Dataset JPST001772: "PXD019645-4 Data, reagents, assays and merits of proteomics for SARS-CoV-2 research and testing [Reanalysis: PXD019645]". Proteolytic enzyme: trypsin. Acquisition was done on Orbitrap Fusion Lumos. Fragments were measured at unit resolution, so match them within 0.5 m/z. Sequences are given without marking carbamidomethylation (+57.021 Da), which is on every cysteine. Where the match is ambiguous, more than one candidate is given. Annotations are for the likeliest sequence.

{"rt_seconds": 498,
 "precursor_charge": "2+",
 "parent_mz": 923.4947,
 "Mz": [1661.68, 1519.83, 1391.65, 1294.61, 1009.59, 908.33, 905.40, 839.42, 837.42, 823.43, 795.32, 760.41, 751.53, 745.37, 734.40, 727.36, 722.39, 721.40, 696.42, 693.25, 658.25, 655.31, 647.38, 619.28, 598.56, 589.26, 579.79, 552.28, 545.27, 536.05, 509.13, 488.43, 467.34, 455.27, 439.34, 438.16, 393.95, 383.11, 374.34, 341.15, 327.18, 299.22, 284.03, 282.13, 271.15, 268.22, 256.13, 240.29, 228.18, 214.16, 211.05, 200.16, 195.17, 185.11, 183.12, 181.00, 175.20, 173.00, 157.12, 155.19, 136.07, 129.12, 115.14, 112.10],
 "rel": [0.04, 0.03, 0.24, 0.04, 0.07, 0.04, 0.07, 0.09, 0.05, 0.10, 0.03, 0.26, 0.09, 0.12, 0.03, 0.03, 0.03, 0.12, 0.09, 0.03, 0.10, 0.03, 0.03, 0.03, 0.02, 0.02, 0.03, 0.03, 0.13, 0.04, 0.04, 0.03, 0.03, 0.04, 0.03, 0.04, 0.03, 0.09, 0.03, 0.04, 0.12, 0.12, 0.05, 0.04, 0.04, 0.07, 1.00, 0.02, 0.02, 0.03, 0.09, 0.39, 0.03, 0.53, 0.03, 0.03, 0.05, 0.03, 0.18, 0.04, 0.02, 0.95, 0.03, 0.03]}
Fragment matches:
- 136.07: imm. Y
- 157.12: a2 or y1-H2O
- 175.20: y1
- 185.11: b2
- 256.13: b3
- 299.22: a4
- 327.18: b4
- 374.34: y4
- 438.16: b5-NH3
- 455.27: b5
- 488.43: y6
- 545.27: y7
- 552.28: b6
- 619.28: y13++
- 658.25: y8
- 696.42: y15++
- 722.39: b8
- 727.36: y9-H2O
- 745.37: y9
- 751.53: y16-H2O++
- 760.41: y16++
- 837.42: b9
- 908.33: y10
- 1009.59: y11
- 1294.61: y14
- 1391.65: y15
- 1519.83: y16
Ranked matches:
1. ALAAKPGLDTYSLGGGGAAR (confidence 0.99)
PTMs: none; Elemental formula: C80H132N24O26; Calculated monoisotopic mass: 1844.9745 Da; Precursor mass error: +0.2 ppm; Intensity explained: 56%; Backbone bonds with an ion: 15 of 19; Order not shown by the fragments: A1-L2, G17-A19